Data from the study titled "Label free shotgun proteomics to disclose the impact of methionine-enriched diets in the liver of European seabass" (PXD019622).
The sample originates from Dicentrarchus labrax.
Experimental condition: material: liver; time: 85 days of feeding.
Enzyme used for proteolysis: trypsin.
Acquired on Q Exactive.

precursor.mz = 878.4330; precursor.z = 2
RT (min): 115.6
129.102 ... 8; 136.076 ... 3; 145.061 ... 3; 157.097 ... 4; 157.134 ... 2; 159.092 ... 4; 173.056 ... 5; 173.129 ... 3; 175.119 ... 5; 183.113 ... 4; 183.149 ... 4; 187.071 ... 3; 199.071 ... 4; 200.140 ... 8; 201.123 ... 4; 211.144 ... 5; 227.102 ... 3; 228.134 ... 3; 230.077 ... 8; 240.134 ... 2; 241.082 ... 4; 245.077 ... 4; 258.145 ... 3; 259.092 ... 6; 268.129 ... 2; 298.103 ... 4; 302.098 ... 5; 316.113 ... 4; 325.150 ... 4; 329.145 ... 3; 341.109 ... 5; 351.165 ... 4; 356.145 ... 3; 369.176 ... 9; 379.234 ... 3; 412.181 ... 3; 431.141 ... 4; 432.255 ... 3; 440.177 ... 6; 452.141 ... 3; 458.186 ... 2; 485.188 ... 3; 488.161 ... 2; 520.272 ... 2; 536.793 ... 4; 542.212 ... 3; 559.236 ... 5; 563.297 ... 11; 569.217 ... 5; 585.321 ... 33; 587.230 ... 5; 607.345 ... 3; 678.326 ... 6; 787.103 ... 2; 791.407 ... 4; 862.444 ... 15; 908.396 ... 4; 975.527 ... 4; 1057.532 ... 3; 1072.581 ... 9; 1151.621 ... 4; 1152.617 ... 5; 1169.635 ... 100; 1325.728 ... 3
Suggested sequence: GDEEGVPPIAIDMSGIR [99%]
Modifications: none | Chemical formula: C74H122N20O27S | Precursor mass error: +0.3 ppm | Bonds covered: 13 of 16 | Neutral mass: 1754.851 Da
Marked peaks: internal GV-CO = 129.102, a2 = 145.061, internal GV = 157.097, b2 = 173.056, y1 = 175.119, internal PI-CO = 183.149, internal EG = 187.071, internal PI = 211.144, internal SGI-H2O = 240.134, internal EE-H2O = 241.082, internal DE = 245.077, internal SGI = 258.145, internal EE = 259.092, internal EEG-H2O = 298.103, b3 = 302.098, internal EEG = 316.113, internal PPIA = 379.234, b4 = 431.141, y4 = 432.255, b5 = 488.161, y10^2 = 536.793, a6 = 559.236, y5 = 563.297, b6-H2O = 569.217, y11^2 = 585.321, b6 = 587.230, internal PPIAID = 607.345, y6 = 678.326, y7 = 791.407, y8 = 862.444, y9 = 975.527, y10 = 1072.581, y11-H2O = 1151.621, y11-NH3 = 1152.617, y11 = 1169.635, y13 = 1325.728